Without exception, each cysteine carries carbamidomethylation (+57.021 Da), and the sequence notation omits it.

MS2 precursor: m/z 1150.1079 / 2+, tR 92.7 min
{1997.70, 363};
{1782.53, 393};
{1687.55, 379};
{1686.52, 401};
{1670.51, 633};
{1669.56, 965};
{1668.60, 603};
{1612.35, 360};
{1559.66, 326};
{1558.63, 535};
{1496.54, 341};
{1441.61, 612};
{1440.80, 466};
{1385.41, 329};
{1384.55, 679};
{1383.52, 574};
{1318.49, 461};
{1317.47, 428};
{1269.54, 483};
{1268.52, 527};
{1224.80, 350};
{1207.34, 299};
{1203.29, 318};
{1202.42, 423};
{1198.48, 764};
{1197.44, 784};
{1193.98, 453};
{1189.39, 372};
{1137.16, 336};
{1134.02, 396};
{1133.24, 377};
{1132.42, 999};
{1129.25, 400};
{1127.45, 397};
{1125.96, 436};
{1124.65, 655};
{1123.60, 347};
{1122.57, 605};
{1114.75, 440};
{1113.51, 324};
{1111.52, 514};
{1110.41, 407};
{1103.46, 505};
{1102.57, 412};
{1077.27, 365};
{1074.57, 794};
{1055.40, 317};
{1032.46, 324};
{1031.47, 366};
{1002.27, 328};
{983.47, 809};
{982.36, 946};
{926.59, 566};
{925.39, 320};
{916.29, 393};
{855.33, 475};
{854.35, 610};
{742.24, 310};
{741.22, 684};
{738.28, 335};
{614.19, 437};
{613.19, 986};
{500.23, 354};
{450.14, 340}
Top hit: GISFLLGDLDASQGALQYFGVK (confidence 0.99)
Modifications: none | Calculated mass: 2298.1896 Da | Error: +5.1 ppm | Bonds covered: 12 of 21 | Order not fixed by the main ion series: G1-L6, G7-D8, F19-K22
Fragment ions:
- y4, 450.14
- y5, 613.19
- y5 iso1, 614.19
- y6, 741.22
- y6 iso1, 742.24
- y7, 854.35
- b9, 916.29
- y8, 925.39
- y9, 982.36
- b10, 1031.47
- b11, 1102.57
- y10, 1110.41
- b12, 1189.39
- y11, 1197.44
- y12, 1268.52
- y12 iso1, 1269.54
- b13, 1317.47
- y13, 1383.52
- y14, 1496.54
- b16, 1558.63
- b16 iso1, 1559.66
- y16, 1668.60

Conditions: Cleavage enzyme: trypsin. The technique used to fragment the peptides was CID. Fragments were measured at unit resolution, so match them within 0.5 m/z.